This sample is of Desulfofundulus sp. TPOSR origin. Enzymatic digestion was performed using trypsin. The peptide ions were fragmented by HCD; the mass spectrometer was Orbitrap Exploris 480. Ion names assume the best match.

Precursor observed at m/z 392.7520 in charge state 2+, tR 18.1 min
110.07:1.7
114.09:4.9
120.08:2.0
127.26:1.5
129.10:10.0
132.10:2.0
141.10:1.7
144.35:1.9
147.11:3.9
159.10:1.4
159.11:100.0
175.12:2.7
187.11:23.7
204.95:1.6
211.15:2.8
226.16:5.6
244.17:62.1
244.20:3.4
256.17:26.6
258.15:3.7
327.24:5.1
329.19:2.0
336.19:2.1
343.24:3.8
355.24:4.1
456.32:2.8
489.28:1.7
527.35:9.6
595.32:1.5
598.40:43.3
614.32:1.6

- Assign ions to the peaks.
  129.10 [y1-18], 147.11 [y1], 159.11 [a2], 187.11 [b2], 226.16 [y2-18], 244.17 [y2], 256.17 [internal-AAL], 258.15 [b3], 329.19 [b4], 343.24 [y3], 355.24 [internal-VAAL], 456.32 [y4], 527.35 [y5], 598.40 [y6]

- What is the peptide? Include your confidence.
  SVAALVPK [firm]

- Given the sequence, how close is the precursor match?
  The m/z calculates to 392.7500, so the error is +5.1 ppm.

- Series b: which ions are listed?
  b2, b3 and b4.

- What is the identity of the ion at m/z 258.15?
  m/z 258.15 is due to b3, that is, the first 3 residues (SVA), charge 1+.